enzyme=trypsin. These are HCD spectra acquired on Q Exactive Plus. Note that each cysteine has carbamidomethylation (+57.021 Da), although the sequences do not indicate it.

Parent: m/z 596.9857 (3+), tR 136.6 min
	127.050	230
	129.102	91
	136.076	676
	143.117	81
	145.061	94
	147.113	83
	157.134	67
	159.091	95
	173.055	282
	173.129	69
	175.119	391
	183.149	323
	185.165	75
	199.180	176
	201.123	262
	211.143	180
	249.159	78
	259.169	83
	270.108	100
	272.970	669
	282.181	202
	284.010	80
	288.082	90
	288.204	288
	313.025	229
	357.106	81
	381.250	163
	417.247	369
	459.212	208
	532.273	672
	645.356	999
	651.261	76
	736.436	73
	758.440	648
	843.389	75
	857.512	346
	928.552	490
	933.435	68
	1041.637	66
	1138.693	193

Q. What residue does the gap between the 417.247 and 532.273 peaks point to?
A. Delta = 115.026; match: aspartate (D) (residue mass 115.027).

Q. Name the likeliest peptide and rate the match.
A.
1. GDDSLYPIAVLIDELR 0.99

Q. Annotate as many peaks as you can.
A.
175.12	y1
288.20	y2
417.25	y3
532.27	y4
645.36	y5
758.44	y6
857.51	y7
928.55	y8
1041.64	y9
1138.69	y10
173.06	b2
288.08	b3
651.26	b6
357.11	b4-H2O
843.39	b8-H2O
145.06	a2
173.13	internal SL-CO
183.15	internal PI-CO
201.12	internal SL
211.14	internal PI
282.18	internal PIA
381.25	internal PIAV
136.08	immonium Y

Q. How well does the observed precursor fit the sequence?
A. The calculated m/z equals 596.9841; accordingly, the error equals +2.6 ppm.

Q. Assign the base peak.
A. m/z 645.356 is y5: the last 5 residues (IDELR), charge 1+.